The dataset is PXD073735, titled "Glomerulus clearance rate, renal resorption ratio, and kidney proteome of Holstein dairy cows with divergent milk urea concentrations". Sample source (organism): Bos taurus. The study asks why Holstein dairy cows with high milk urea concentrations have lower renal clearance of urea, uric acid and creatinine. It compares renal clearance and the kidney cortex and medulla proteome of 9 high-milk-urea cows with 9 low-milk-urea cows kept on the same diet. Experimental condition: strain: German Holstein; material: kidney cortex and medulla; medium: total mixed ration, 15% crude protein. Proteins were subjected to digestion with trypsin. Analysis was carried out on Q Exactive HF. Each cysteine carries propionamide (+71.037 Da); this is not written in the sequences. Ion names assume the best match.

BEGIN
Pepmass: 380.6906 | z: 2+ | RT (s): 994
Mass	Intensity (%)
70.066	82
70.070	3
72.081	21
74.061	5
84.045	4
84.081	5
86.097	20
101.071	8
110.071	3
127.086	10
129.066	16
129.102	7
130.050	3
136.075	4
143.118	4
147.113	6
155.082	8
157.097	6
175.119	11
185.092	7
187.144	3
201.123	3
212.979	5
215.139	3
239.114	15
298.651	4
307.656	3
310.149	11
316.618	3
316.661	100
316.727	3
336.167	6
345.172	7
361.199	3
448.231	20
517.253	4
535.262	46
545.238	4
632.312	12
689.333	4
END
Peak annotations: Imm-P (70.066) | a2 (101.071) | internal GP-CO (127.086) | b2 (129.066) | internal GP (155.082) | internal PS-CO (157.097) | y1 (175.119) | internal PS (185.092) | y5-H2O++ (307.656) | y5++ (316.661) | y6-H2O++ (336.167) | y6++ (345.172) | y2 (361.199) | y3 (448.231) | y4-H2O (517.253) | y4 (535.262) | y5 (632.312) | y6 (689.333)
Leading candidate: AGPSSWR 99%
Mods: none; Chemical formula: C33H49N11O10; Theoretical neutral mass: 759.3664 Da; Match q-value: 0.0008; Observed mass: 759.367 Da; Order not fixed by the main ion series: none